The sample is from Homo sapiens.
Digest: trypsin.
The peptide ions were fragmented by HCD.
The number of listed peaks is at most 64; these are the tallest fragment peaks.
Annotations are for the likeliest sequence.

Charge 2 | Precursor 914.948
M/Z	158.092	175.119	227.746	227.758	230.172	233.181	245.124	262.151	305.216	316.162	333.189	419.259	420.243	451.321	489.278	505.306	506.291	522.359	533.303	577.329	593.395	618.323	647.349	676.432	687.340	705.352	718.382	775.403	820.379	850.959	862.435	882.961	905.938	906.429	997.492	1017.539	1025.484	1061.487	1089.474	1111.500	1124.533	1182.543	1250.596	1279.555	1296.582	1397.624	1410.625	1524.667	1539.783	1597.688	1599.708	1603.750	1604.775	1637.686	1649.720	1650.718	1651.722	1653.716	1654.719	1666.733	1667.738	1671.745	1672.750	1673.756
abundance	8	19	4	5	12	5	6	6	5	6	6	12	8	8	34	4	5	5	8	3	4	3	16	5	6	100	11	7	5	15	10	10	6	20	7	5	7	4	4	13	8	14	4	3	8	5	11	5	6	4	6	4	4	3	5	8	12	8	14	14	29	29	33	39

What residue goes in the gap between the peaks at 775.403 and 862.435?
It works out to 87.032, which fits serine (S) (residue mass 87.032).

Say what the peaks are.
y1-17 = 158.092; y1 = 175.119; y2-17 = 245.124; y2 = 262.151; intact tag = 305.216; y3-17 = 316.162; y3 = 333.189; b1 = 419.259; y5 = 489.278; a2 = 505.306; b2 = 533.303; y6 = 618.323; b3 = 647.349; y7-18 = 687.340; y7 = 705.352; b4 = 718.382; b5 = 775.403; y8 = 820.379; b6 = 862.435; prec-18(2+) = 905.938; prec-17(2+) = 906.429; y11 = 1111.500; b8 = 1124.533; y12 = 1182.543; y13-17 = 1279.555; y13 = 1296.582; b11 = 1397.624; y14 = 1410.625

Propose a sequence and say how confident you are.
[+304.2071]-NNNAGSFDSEGVASR (prob. 0.90)

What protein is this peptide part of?
Protein cordon-bleu (COBL, O75128), residues 561 to 575.

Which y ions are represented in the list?
y1, y2, y3, y5, y6, y7, y8, y11, y12, y13 and y14.